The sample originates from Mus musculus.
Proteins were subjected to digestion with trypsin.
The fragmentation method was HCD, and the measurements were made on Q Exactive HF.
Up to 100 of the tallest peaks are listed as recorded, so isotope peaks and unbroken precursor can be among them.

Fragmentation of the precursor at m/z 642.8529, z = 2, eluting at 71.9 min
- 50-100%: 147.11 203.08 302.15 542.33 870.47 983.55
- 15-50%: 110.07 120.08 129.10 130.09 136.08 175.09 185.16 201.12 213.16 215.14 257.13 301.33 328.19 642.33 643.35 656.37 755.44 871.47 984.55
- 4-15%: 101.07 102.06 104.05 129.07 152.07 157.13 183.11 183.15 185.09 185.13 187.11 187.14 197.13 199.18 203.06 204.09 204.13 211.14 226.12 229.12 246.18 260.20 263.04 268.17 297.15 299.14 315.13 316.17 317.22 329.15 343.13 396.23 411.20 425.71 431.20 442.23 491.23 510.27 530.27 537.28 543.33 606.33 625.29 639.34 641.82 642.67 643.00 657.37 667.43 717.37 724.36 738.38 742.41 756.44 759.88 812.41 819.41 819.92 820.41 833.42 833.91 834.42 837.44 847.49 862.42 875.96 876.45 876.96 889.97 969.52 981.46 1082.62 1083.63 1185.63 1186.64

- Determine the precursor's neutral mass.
  1283.691 Da, calculated as (m/z − 1.00728) × 2.

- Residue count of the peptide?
  It contains 12 residues.

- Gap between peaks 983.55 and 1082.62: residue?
  The difference is 99.07, which corresponds to valine (V), residue mass 99.07.

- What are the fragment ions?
  147.11  y1 +K
246.18  y2 +V
317.22  y3 +A
542.33  y5 +PQ
656.37  y6 +N
755.44  y7 +V
870.47  y8 +D
983.55  y9 +L
1082.62  y10 +V
1185.63  y11 +C
203.08  b2 +VC
302.15  b3 +V
530.27  b5 +LD
129.10  y1-18
130.09  y1-17
639.34  y6-17
175.09  a2
185.16  internal-VL-28
201.12  internal-LD-28
213.16  internal-VL
226.12  internal-PQ
229.12  internal-LD
297.15  internal-PQA
316.17  internal-CVL
328.19  internal-VLD
329.15  internal-DVN
411.20  internal-NPQA
431.20  internal-CVLD
442.23  internal-LDVN
101.07  imm(Q)
204.09  b2 M+1
543.33  y5 M+1
657.37  y6 M+1
756.44  y7 M+1
871.47  y8 M+1
984.55  y9 M+1
1083.63  y10 M+1
1186.64  y11 M+1

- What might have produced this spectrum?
  VCVLDVNPQAVK
Assignment confidence: 99%
Other candidates: none found

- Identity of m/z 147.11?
  The m/z 147.11 peak is y1, meaning the last residue (K), charge 1+.

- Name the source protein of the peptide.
  MAGUK p55 subfamily member 2 (Mpp2, Q9WV34), residues 443 to 454.